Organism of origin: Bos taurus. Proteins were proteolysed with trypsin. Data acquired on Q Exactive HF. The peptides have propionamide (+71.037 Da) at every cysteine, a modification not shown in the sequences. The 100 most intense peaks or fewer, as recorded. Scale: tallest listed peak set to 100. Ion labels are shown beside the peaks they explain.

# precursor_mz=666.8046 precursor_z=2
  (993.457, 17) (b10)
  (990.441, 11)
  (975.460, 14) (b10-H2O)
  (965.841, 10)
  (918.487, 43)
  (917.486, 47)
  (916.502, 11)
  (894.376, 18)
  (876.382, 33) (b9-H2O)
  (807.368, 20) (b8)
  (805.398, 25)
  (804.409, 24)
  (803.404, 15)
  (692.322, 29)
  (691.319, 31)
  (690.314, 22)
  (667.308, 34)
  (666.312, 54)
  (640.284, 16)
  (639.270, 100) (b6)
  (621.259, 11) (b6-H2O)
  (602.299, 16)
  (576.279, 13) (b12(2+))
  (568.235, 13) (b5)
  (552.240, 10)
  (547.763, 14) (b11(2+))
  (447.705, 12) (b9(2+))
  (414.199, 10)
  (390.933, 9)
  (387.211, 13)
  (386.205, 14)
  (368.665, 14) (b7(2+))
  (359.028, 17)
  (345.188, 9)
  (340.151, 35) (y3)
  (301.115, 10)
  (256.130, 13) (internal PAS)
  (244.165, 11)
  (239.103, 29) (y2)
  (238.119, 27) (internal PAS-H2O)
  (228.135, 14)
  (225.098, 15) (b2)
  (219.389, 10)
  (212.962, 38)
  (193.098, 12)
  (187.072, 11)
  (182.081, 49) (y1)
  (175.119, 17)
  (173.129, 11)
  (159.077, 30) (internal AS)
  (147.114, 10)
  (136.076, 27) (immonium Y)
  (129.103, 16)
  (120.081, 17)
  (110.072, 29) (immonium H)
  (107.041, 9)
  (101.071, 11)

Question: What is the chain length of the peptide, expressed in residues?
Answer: It contains 13 residues.

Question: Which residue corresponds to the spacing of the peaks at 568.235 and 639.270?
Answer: Observed difference: 71.035. Matching residue: alanine (A). Residue mass: 71.037.

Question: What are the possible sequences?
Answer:
1. HSDVEAPASVTGY - confident, 99%

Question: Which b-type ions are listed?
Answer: b2, b5, b6, b7, b8, b9, b10, b11 and b12.

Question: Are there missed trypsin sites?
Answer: Missed sites: 0.

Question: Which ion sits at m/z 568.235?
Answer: Assignment for m/z 568.235: b5, i.e. the first 5 residues (HSDVE), charge 1+.

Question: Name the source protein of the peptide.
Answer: Alpha-adducin (ADD1, A0A3Q1MTX3), residues 407 to 419.